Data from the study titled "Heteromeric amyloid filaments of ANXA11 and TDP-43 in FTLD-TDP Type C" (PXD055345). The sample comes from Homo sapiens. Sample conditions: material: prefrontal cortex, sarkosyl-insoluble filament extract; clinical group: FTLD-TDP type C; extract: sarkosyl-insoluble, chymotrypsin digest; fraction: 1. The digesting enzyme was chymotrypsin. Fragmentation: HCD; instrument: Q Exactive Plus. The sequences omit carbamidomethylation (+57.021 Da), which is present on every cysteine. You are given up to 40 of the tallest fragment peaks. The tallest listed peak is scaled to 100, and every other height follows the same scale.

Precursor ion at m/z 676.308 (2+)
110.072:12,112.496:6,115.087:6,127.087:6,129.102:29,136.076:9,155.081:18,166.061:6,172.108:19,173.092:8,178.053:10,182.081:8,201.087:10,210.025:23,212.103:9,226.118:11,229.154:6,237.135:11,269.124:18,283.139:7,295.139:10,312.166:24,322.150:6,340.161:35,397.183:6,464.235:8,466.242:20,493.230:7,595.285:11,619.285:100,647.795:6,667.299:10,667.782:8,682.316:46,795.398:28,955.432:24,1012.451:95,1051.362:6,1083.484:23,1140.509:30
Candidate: GGPGAGCISEGRAY, 99%
PTMs: only the fixed ones
Matched intensity: 75%
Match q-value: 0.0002
From protein: Fructosamine-3-kinase (FN3K, Q9H479)
Neutral mass: 1350.601 Da
Marked peaks: {"int GP-CO": 127.087, "immonium Y": 136.076, "int GP": 155.081, "y1": 182.081, "b3": 212.103, "int PGA": 226.118, "b4": 269.124, "int GPGA": 283.139, "a5": 312.166, "b5-H2O": 322.150, "b5": 340.161, "b6": 397.183, "y4": 466.242, "y5": 595.285, "y12^2+": 619.285, "y13^2+": 647.795, "parent-H2O^2+": 667.299, "y6": 682.316, "y7": 795.398, "y8": 955.432, "y9": 1012.451, "y10": 1083.484, "y11": 1140.509}